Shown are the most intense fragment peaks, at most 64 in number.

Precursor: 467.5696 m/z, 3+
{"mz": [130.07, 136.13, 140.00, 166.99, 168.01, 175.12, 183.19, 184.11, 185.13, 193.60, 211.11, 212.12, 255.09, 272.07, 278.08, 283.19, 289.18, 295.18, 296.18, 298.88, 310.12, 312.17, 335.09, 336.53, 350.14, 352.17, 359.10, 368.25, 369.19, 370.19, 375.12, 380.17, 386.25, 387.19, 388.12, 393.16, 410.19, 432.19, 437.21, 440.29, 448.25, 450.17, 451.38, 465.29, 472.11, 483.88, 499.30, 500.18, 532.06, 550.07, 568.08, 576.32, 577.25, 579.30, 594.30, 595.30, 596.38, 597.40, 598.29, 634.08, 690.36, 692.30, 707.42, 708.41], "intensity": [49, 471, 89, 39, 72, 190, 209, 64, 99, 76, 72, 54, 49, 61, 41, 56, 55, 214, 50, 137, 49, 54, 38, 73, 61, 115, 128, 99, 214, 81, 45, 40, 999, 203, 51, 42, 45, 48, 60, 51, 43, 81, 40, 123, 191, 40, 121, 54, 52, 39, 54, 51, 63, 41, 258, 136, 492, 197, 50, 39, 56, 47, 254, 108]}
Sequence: S[+79.9663]PQGLELPLPNR, probability 99%
Mods: phosphorylation on S1
Elemental formula: C58H98N17O21P
Mass error: +0.6 ppm
Share of listed intensity explained: 58%
Bond coverage: 8 of 11
Protein's organism: Mus musculus
Observed mass: 1399.687 Da
Order not fixed by the main ion series: S1-Q3, L5-E6
Explained peaks: [(140.00, "a1"), (175.12, "y1"), (289.18, "y2"), (295.18, "b3-98"), (298.88, "y5(2+)"), (352.17, "b4-98"), (368.25, "y3-18"), (369.19, "y3-17"), (375.12, "b3-18"), (386.25, "y3"), (387.19, "y3 isotope"), (393.16, "b3"), (432.19, "b4-18"), (450.17, "b4"), (465.29, "b5-98"), (499.30, "y4"), (500.18, "y4 isotope"), (594.30, "b6-98"), (596.38, "y5"), (597.40, "y5 isotope"), (692.30, "b6"), (707.42, "b7-98"), (708.41, "b7-98 isotope")]

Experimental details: Sample organism: Mus musculus. Spectrometer: Orbitrap Fusion Lumos. Fragment masses are of low resolution, good to about 0.5 m/z.